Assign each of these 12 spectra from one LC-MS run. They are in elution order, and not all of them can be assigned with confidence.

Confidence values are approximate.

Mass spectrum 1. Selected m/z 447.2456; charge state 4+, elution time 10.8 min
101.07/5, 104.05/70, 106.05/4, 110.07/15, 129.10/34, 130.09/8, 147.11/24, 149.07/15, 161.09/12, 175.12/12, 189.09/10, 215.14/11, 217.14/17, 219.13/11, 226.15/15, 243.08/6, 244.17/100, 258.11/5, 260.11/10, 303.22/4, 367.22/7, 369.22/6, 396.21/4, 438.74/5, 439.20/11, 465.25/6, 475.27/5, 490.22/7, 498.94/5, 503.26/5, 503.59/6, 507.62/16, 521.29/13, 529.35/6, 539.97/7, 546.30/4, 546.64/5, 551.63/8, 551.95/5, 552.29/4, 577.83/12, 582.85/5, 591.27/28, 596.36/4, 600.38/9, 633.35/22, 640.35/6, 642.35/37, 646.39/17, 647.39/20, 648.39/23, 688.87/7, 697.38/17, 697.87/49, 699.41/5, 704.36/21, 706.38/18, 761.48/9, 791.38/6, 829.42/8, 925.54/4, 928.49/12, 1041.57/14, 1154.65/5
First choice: no peptide assigned
Neutral mass: 1784.953 Da

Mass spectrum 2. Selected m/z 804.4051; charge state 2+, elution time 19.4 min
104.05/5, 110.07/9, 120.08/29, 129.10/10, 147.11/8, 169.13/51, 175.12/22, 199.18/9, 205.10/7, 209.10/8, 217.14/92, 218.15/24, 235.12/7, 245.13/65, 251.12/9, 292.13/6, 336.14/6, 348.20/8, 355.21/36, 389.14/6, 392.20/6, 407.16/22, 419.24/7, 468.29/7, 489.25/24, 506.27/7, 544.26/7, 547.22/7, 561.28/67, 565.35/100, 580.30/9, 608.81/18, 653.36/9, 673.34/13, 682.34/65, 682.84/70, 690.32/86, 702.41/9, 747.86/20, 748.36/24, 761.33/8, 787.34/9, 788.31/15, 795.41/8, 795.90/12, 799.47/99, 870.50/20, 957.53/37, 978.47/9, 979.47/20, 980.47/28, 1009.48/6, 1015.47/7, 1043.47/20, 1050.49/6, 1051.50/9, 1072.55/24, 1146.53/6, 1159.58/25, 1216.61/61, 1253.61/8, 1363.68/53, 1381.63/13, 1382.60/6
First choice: LMFGSDSAPHPIHAK
Assignment confidence: secure
Also possible: none
Modified residues: none
Calculated monoisotopic mass: 1606.7926 Da
Neutral mass: 1606.796 Da
Ion assignments:
104.05	imm. M
110.07	imm. H
120.08	imm. F
129.10	y1-H2O
147.11	y1
205.10	internal-FG
209.10	internal-HA
217.14	a2
218.15	y2
235.12	internal-PH
245.13	b2
292.13	internal-FGS
336.14	internal-MFG
348.20	internal-HPI
355.21	y3
392.20	b3
407.16	internal-FGSD
419.24	internal-PIHA
468.29	y4
565.35	y5
580.30	y11++
608.81	y12++
673.34	y13-H2O++
682.34	y13++
682.84	y13++ isotope
702.41	y6
747.86	y14++
748.36	y14++ isotope
795.41	p-H2O++
795.90	p-NH3++
799.47	y7
870.50	y8
957.53	y9
1015.47	a10
1043.47	b10
1072.55	y10
1159.58	y11
1216.61	y12
1253.61	b12
1363.68	y13

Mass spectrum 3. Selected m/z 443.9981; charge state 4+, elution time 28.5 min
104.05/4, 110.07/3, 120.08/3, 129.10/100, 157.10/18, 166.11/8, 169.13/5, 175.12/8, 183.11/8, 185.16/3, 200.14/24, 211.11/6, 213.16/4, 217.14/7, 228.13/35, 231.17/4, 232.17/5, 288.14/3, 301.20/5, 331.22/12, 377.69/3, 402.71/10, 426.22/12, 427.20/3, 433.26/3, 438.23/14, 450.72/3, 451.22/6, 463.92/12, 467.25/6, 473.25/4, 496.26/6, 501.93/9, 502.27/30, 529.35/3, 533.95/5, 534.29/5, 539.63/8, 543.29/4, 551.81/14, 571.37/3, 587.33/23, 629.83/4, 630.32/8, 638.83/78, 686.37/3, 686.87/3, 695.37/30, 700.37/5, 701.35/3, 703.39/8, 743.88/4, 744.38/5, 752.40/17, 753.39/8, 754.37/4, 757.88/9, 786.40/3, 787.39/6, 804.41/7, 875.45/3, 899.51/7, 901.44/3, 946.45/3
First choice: GVLNICAVKAPGFGDRR
Assignment confidence: secure
Also possible: none
Modified residues: none
Calculated monoisotopic mass: 1771.9516 Da
Neutral mass: 1771.963 Da
Ion assignments:
120.08	imm. F
129.10	a2
157.10	b2
166.11	y2++
175.12	y1
185.16	internal-VL-CO
200.14	internal-KA
213.16	internal-VL
228.13	internal-LN
288.14	internal-ICA
331.22	y2
402.71	y7++
426.22	y12+++
438.23	y8++
463.92	y13+++
501.93	y14+++
502.27	y9++
539.63	y15+++
551.81	y10++
587.33	y11++
629.83	y12-H2O++
630.32	y12-NH3++
638.83	y12++
686.37	y13-H2O++
686.87	y13-NH3++
695.37	y13++
743.88	y14-NH3++
744.38	y14-NH3++ isotope
752.40	y14++
786.40	y7-H2O
787.39	y7-NH3
804.41	y7
875.45	y8

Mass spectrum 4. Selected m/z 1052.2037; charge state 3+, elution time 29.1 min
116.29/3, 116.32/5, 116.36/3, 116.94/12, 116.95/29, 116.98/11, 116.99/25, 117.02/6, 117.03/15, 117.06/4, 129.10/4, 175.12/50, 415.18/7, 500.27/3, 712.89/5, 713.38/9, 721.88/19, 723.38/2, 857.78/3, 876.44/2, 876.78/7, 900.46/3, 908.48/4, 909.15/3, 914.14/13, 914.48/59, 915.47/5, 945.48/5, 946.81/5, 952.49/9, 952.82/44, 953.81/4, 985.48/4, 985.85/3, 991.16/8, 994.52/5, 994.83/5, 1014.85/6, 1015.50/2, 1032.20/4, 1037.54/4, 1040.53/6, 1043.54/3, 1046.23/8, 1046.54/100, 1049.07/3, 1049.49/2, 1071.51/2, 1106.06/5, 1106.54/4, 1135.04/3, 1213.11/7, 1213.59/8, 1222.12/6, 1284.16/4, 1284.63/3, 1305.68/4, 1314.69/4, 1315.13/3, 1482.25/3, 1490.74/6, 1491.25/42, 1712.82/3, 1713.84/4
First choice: IADDLGKGNITQEELDRARNPILNSMDR
Assignment confidence: uncertain
Also possible: none
Neutral mass: 3153.589 Da
Ion assignments:
175.12	y1
415.18	b4
712.89	y12-H2O++
713.38	b7
721.88	y12++
900.46	y15++
945.48	y8
952.49	y25+++
1046.54	p-NH3+++
1213.11	y21-NH3++
1482.25	b27-NH3++
1490.74	b27++
1712.82	b16
1713.84	b16 isotope

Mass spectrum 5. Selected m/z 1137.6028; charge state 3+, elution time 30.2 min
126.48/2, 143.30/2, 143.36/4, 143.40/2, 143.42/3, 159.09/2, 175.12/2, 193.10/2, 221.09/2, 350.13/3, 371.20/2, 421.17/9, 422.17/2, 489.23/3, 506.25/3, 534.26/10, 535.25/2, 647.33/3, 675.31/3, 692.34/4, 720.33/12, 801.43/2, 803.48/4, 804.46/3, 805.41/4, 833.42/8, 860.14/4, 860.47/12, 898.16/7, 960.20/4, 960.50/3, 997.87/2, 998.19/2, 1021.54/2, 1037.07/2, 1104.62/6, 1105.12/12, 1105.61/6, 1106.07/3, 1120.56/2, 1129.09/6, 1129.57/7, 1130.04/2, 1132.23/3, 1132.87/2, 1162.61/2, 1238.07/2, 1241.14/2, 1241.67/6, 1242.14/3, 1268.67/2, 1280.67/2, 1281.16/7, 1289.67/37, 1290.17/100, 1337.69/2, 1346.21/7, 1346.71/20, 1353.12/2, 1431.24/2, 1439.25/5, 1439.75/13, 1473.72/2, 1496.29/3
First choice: GYEALWLPGTDHAGIATQVRVEKDLKQTTGR
Assignment confidence: probable
Also possible: none
Modified residues: none
Calculated monoisotopic mass: 3409.7743 Da
Neutral mass: 3409.787 Da
Ion assignments:
159.09	imm. W
175.12	y1
193.10	a2
221.09	b2
350.13	b3
421.17	b4
534.26	b5
692.34	a6
720.33	b6
803.48	y7
833.42	b7
1104.62	y20++
1105.12	y20++ isotope
1241.14	y23++
1280.67	y24-H2O++
1281.16	y24-NH3++
1289.67	y24++
1290.17	y24++ isotope
1346.21	y25++
1346.71	y25++ isotope
1439.25	y26++
1439.75	y26++ isotope

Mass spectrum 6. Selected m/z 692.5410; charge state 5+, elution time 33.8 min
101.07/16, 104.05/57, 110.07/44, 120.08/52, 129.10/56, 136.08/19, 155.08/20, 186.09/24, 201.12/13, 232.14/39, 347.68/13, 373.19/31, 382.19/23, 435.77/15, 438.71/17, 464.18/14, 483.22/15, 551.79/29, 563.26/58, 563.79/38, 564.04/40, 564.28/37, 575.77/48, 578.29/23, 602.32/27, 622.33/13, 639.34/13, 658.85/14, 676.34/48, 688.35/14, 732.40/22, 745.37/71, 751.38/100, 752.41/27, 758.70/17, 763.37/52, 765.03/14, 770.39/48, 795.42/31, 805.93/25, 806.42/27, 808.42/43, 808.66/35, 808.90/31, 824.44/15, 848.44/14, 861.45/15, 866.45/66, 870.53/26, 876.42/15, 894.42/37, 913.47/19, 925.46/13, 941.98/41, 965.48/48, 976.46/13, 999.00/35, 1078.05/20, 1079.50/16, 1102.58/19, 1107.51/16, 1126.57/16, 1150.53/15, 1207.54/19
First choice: HDGPGVLSMANAGPGTNGSQFFITHVATPHLDGR
Assignment confidence: secure
Also possible: none
Modified residues: none
Calculated monoisotopic mass: 3457.6586 Da
Neutral mass: 3457.669 Da
Ion assignments:
101.07	imm. Q
104.05	imm. M
110.07	imm. H
120.08	imm. F
155.08	internal-GP
186.09	internal-AN
201.12	internal-LS
232.14	y2
347.68	y6++
373.19	b8-H2O++
382.19	b8++
438.71	b9-H2O++
464.18	b5
483.22	b10++
551.79	y10++
563.26	b6
575.77	b12++
602.32	y11++
658.85	y12++
676.34	b7
732.40	y13++
745.37	b8-H2O
751.38	y21+++
763.37	b8
770.39	y22+++
795.42	y7
805.93	y14++
806.42	y14++ isotope
848.44	y8-H2O
861.45	y15-NH3++
866.45	y8
876.42	b9-H2O
894.42	b9
913.47	y16++
941.98	y17++
999.00	y18++
1078.05	y20++
1079.50	b11
1102.58	y10
1126.57	y21++
1150.53	b12
1207.54	b13

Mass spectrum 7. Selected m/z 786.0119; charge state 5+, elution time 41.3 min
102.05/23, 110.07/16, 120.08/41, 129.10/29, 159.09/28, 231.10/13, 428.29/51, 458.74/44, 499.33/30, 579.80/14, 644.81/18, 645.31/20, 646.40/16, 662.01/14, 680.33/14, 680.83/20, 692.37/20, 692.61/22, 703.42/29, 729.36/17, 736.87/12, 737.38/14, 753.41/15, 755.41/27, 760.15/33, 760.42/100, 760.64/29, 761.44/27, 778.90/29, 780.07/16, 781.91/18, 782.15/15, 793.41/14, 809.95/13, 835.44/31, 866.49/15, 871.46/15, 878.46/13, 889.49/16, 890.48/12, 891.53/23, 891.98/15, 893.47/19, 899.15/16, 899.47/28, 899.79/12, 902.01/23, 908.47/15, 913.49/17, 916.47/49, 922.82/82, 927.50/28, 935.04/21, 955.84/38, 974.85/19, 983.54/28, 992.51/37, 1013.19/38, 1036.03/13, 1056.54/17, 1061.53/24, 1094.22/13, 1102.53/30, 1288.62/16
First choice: ESLRYGAEVFHALKDVLHDRGLSTAVGDEGGFAPALK
Assignment confidence: probable
Also possible: none
Modified residues: none
Calculated monoisotopic mass: 3925.0122 Da
Neutral mass: 3925.023 Da
Ion assignments:
102.05	a1
110.07	imm. H
120.08	imm. F
129.10	y1-H2O
428.29	y4
499.33	y5
645.31	b11++
646.40	y6
680.83	b12++
703.42	y7
737.38	b13++
760.42	y8
871.46	y9-H2O
889.49	y9
899.15	b24+++
899.47	b16-H2O++
908.47	b16++
922.82	b25+++
955.84	b26+++
974.85	b27+++
1013.19	b28+++
1061.53	y11
1094.22	b31+++
Probably mixed in: VARGELEKGMSPMAVLLAWGEPEQKMAGR/4 at m/z 786.16, with b7 755.41, y8 916.47, y10 1102.53, y11 1288.62

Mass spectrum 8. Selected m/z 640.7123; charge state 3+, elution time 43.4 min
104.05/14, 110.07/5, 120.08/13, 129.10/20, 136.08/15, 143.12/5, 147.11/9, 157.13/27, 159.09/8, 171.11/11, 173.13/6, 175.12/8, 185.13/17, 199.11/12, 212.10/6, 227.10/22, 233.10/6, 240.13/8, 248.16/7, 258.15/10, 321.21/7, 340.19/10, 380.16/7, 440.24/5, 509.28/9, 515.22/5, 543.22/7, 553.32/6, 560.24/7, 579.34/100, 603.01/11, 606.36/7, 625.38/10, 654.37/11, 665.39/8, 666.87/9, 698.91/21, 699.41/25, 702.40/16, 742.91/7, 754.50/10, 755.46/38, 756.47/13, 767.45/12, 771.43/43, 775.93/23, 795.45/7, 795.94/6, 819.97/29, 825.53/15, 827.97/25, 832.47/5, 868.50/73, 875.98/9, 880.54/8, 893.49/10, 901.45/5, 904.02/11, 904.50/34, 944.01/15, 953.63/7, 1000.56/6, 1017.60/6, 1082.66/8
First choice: IAPELFLKRLMVGGFTK
Assignment confidence: secure
Also possible: none
Modified residues: none
Calculated monoisotopic mass: 1919.1067 Da
Neutral mass: 1919.115 Da
Ion assignments:
104.05	imm. M
120.08	imm. F
129.10	y1-H2O
147.11	y1
157.13	a2
185.13	b2
248.16	y2
340.19	internal-PEL
579.34	y15+++
603.01	y16+++
625.38	y11++
698.91	y12++
699.41	y12++ isotope
755.46	y13++
819.97	y14++
868.50	y15++
904.02	y16++

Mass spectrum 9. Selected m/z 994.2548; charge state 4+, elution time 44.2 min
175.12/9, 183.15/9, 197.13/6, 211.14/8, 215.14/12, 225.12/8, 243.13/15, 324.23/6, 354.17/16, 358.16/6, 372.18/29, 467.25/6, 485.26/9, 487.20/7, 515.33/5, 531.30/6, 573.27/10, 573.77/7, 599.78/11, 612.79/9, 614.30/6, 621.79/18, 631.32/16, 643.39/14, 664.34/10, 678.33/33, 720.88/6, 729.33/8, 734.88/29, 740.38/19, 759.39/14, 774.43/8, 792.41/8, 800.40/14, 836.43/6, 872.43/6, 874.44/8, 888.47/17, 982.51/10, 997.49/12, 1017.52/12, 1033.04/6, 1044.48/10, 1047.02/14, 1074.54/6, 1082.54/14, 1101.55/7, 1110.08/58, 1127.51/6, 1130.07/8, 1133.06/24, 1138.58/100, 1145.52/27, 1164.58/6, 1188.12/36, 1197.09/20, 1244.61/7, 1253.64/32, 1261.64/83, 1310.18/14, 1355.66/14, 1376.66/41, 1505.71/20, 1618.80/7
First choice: NFRLPEDGDTPIIMVGPGTGIAPFRAFWEERAASGAK
Assignment confidence: probable
Also possible: none
Modified residues: none
Calculated monoisotopic mass: 3972.9945 Da
Neutral mass: 3972.990 Da
Ion assignments:
183.15	internal-LP-CO
211.14	internal-LP
324.23	internal-PII
531.30	b4
573.27	b10++
612.79	b11-H2O++
621.79	b11++
678.33	b12++
734.88	b13++
740.38	y21+++
759.39	y22+++
792.41	y23+++
800.40	b14++
872.43	b7
982.51	y18++
997.49	b19-NH3++
1033.04	y19++
1044.48	b9
1082.54	b21-NH3++
1101.55	y21-NH3++
1110.08	y21++
1127.51	b10-H2O
1130.07	y22-NH3++
1138.58	y22++
1145.52	b10
1188.12	y23++
1253.64	y24++
1310.18	y25++
1355.66	b12

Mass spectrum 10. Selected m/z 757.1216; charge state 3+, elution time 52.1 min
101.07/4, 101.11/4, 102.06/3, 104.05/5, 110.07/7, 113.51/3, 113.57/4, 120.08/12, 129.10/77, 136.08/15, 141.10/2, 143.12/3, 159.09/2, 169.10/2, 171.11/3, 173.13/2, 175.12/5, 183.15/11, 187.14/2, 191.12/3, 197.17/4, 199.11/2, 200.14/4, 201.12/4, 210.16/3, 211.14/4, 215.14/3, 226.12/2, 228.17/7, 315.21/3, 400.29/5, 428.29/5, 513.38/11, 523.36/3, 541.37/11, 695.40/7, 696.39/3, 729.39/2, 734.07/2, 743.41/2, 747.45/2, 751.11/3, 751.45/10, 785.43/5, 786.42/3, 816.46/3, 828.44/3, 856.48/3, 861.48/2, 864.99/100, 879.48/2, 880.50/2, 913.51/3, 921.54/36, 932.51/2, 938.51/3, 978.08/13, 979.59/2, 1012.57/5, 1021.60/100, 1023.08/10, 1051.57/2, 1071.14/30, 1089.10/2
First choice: KVSILPLEVIVRNIAAGSFSR
Assignment confidence: probable
Also possible: none
Modified residues: none
Calculated monoisotopic mass: 2268.3318 Da
Neutral mass: 2268.343 Da
Ion assignments:
101.11	a1
102.06	imm. E
120.08	imm. F
173.13	internal-SI-CO
175.12	y1
201.12	internal-SI
210.16	b2-H2O
211.14	b2-NH3
228.17	b2
315.21	b3
400.29	a4
428.29	b4
513.38	a5
541.37	b5
695.40	y13++
751.45	p-NH3+++
816.46	y15++
856.48	y16-NH3++
864.99	y16++
921.54	y17++
978.08	y18++
1021.60	y19++
1071.14	y20++

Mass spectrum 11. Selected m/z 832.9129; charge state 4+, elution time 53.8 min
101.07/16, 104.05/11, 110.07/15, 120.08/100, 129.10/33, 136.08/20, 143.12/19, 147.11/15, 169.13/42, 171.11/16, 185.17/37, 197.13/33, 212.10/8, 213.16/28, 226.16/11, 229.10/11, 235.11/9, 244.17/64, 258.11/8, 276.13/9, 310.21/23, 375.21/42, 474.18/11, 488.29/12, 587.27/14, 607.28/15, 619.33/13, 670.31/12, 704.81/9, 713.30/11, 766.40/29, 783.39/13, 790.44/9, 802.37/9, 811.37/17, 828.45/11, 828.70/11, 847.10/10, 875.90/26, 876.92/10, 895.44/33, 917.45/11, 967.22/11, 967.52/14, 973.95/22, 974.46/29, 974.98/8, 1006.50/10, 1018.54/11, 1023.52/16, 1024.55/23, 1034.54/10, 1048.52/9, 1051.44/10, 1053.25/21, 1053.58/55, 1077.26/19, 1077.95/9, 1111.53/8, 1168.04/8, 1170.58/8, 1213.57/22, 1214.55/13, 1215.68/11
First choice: VLPVPMMNIINGGAHSDSPIDFQEFMIMPK
Assignment confidence: probable
Also possible: none
Modified residues: none
Calculated monoisotopic mass: 3327.6164 Da
Neutral mass: 3327.622 Da
Ion assignments:
101.07	imm. Q
104.05	imm. M
110.07	imm. H
120.08	imm. F
129.10	y1-H2O
147.11	y1
185.17	a2
213.16	b2
226.16	y2-H2O
244.17	y2
310.21	b3
375.21	y3
474.18	internal-PMMN
488.29	y4
587.27	internal-PMMNI
619.33	y5
670.31	internal-PVPMMN
766.40	y6
895.44	y7
917.45	b18++
1170.58	y9

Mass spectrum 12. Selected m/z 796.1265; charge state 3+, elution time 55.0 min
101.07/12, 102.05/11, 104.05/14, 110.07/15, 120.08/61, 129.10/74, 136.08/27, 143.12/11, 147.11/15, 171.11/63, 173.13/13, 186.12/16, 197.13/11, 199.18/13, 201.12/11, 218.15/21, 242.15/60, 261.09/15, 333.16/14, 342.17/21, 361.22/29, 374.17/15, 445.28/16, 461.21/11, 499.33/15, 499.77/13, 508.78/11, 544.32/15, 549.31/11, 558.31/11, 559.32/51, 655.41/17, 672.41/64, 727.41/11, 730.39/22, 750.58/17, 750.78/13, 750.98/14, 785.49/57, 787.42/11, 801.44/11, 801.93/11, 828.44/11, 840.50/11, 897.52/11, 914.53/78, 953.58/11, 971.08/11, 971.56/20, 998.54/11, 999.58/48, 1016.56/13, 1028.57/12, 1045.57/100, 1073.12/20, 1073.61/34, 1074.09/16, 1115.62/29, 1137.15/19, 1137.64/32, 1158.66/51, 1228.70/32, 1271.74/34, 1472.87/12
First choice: IGAFGGAGVGKTVLIMELINNIAK
Assignment confidence: secure
Also possible: none
Modified residues: none
Calculated monoisotopic mass: 2385.3454 Da
Neutral mass: 2385.358 Da
Ion assignments:
102.05	imm. E
104.05	imm. M
120.08	imm. F
129.10	y1-H2O
143.12	a2
147.11	y1
171.11	b2
186.12	internal-GK
201.12	y2-NH3
218.15	y2
242.15	b3
261.09	internal-ME
333.16	internal-GAFG
374.17	internal-IME
445.28	y4
499.77	b12-H2O++
508.78	b12++
549.31	b13-H2O++
558.31	b13++
559.32	y5
672.41	y6
730.39	b9
785.49	y7
801.44	b17++
914.53	y8
971.08	y19++
971.56	b20++
998.54	b12-H2O
999.58	y20++
1016.56	b12
1028.57	b21++
1045.57	y9
1073.12	y21++
1115.62	b13
1137.15	y23++
1137.64	y23++ isotope
1158.66	y10
1228.70	b14
1271.74	y11

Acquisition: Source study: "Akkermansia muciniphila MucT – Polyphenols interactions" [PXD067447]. The biological source of the sample is Akkermansia muciniphila ATCC BAA-835. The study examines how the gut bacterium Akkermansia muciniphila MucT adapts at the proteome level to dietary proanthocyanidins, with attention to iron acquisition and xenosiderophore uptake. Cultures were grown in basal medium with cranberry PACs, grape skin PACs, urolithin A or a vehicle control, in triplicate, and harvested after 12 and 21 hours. The sample: strain: MucT (ATCC BAA-835); material: cells; medium: basal medium; treatment: vehicle control; time: 21 h. Digestion was done with trypsin. The mass spectrometer used was Orbitrap Exploris 480, with HCD as the fragmentation method.